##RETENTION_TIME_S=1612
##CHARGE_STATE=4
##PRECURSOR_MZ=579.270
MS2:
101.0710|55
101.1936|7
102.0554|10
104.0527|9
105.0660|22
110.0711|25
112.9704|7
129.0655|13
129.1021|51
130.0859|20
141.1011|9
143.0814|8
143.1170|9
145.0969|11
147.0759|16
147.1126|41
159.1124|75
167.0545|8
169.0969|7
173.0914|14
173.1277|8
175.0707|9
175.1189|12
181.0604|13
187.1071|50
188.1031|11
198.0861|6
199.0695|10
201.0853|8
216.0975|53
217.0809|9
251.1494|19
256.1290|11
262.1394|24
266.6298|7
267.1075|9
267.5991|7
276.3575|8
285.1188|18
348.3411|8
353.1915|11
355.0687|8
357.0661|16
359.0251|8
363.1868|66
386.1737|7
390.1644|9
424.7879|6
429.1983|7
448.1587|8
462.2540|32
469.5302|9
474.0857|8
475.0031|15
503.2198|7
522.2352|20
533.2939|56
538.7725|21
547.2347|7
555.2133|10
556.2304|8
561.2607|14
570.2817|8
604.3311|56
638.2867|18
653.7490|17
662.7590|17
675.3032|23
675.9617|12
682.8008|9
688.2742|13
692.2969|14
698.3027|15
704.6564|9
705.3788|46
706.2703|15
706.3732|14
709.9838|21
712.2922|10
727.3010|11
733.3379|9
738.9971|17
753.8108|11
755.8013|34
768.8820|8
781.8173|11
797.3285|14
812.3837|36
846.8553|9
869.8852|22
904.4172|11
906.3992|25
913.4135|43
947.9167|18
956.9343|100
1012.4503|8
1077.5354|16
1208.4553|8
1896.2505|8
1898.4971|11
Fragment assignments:
immonium Q	101.0710
immonium E	102.0554
immonium H	110.0711
y1-H2O	129.1021
y1-NH3	130.0859
internal-AA	143.0814
internal-SS-CO	147.0759
y1	147.1126
a2	159.1124
b2-H2O	169.0969
y3-H2O++	173.0914
internal-SS	175.0707
b2	187.1071
internal-SQ-CO	188.1031
internal-SQ-H2O	198.0861
internal-TD-H2O	199.0695
internal-SQ	216.0975
internal-TD	217.0809
b3-H2O	256.1290
y2	262.1394
y7++	353.1915
y3	363.1868
y4	462.2540
y5	533.2939
y6	604.3311
y19+++	638.2867
y7	705.3788
y21+++	709.9838
y22+++	738.9971
b15++	755.8013
y15++	768.8820
y16++	812.3837
b17-H2O++	846.8553
y18-H2O++	904.4172
y18++	913.4135
y19-H2O++	947.9167
y19++	956.9343
y20-NH3++	1012.4503
y11	1077.5354
Sequence: VSSQSSDSANHHSGEVTAAVTDK
Assignment confidence: confident, 99%
Modifications: none
Formula: C92H148N30O40
Bond coverage: 15 of 22
Source protein: PWWP domain-containing protein (AXG93_3309s1480, A0A176W5S8)
Residues: 228-250
Protein's organism: Marchantia polymorpha
Residues the ladder does not order: S3-Q4, S6-D7, A9-H12, S13-E15

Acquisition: Sampled organism(s): Marchantia polymorpha. Recorded for this sample: run type: fraction series; material: thallus with rhizoids; pooled conditions: Tak-1, Tak-2, Mpfer-1, Mpmri-1; extract: strong cation exchange fractionation; fraction: SCX fraction 7. Proteins were digested with trypsin. Fragmentation by HCD; spectra measured on Q Exactive Plus.